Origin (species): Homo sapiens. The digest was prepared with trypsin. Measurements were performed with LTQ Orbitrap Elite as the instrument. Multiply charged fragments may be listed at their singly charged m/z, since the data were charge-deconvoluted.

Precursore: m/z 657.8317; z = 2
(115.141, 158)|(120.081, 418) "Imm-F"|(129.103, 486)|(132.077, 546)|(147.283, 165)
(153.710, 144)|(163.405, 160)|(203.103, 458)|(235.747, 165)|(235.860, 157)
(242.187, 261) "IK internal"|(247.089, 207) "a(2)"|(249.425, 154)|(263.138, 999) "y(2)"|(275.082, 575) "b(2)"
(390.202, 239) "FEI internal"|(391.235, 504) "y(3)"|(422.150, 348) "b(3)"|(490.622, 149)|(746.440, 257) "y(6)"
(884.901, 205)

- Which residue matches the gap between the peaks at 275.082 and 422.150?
  Observed 147.068, residue mass 147.068, matched to phenylalanine (F).

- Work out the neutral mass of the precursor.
  Using (m/z − 1.00728) × 2, the mass is 1313.649 Da.

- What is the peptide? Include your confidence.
  NC[+57.0215]FFEIIKPF
Confidence: high

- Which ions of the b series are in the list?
  b2 and b3.

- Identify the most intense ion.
  It is y(2) at m/z 263.138: the last 2 residues (PF), charge 1+.

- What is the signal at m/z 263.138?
  The identity of the m/z 263.138 peak is y(2): the last 2 residues (PF), charge 1+.

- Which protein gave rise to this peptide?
  SURP and G-patch domain-containing protein 2 (SUGP2, Q8IX01), residues 416 to 425.